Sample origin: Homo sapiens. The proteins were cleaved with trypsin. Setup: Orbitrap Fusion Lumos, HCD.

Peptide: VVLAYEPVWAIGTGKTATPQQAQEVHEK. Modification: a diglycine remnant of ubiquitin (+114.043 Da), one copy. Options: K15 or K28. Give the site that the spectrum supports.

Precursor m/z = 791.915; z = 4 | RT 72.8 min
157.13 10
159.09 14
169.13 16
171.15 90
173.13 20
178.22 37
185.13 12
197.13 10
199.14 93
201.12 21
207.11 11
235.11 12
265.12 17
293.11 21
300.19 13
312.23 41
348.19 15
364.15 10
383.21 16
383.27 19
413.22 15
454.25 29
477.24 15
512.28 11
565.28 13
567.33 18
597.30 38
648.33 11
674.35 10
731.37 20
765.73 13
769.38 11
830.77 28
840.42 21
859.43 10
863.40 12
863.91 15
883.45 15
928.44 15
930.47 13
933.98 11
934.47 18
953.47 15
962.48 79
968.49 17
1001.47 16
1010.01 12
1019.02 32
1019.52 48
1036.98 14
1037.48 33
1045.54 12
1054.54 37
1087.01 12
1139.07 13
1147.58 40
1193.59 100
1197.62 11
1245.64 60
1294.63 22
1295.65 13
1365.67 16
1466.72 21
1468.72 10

K15 carries the modification: VVLAYEPVWAIGTGK[+114.0429]TATPQQAQEVHEK. It is K15, and not K28, that fits y(10)++ at 597.30, y(10) at 1193.59 and y(11) at 1294.63.

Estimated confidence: near certain
Matched peaks:
- 157.13: internal-LA-CO
- 159.09: Imm-W
- 169.13: internal-PV-CO
- 171.15: a(2)
- 185.13: internal-LA
- 197.13: internal-PV
- 199.14: b(2)
- 207.11: y(3)++
- 235.11: internal-AY
- 265.12: internal-YE-CO
- 293.11: internal-YE
- 312.23: b(3)
- 348.19: internal-LAY
- 364.15: internal-AYE
- 383.21: internal-PVW
- 383.27: b(4)
- 413.22: y(3)
- 454.25: internal-PVWA
- 477.24: internal-LAYE
- 512.28: y(4)
- 567.33: internal-PVWAI
- 597.30: y(10)++
- 769.38: y(6)
- 830.77: y(22)+++
- 840.42: y(7)
- 883.45: y(15)++
- 933.98: y(16)++
- 953.47: y(17)-H2O++
- 962.48: y(17)++
- 968.49: y(8)
- 1010.01: y(18)-H2O++
- 1019.02: y(18)++
- 1019.52: y(18)++ isotope
- 1045.54: y(19)-H2O++
- 1054.54: y(19)++
- 1139.07: y(20)-NH3++
- 1147.58: y(20)++
- 1193.59: y(10)
- 1245.64: y(22)++
- 1294.63: y(11)
- 1365.67: y(12)
- 1466.72: y(13)